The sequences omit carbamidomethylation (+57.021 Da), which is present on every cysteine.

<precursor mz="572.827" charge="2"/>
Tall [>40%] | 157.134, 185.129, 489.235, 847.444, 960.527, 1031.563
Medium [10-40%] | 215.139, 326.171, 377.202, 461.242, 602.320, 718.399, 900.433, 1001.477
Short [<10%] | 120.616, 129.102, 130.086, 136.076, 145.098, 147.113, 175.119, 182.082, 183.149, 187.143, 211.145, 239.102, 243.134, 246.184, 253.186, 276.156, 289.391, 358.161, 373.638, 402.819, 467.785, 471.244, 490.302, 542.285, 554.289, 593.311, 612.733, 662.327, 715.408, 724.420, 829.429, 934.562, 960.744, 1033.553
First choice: IALEDLLTEK
Chance of being right: 99%
Other possibilities: -
Mods: none
Elemental formula: C51H89N11O18
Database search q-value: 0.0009
Protein match: Uncharacterized protein LOC113508910 isoform X1 (LOC113508910, A0A7E5X577)
Organism: Trichoplusia ni
Neutral mass: 1143.639 Da
Stretches of unproven order: none
Annotated peaks: 960.527 -> y8, 1031.563 -> y9, 847.444 -> y7, 185.129 -> b2, 157.134 -> a2, 718.399 -> y6, 377.202 -> y3, 215.139 -> int(LT), 147.113 -> y1, 358.161 -> int(LED), 471.244 -> int(LEDL), 829.429 -> y7-H2O, 243.134 -> int(LE), 129.102 -> y1-H2O, 542.285 -> b5, 187.143 -> int(LT-CO), 276.156 -> y2, 130.086 -> y1-NH3

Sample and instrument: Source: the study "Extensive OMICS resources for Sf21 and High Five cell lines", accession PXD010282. The study covers Spodoptera frugiperda and Trichoplusia ni. Proteins were subjected to digestion with trypsin. Fragments with a clear isotope pattern were recalculated as singly charged ions.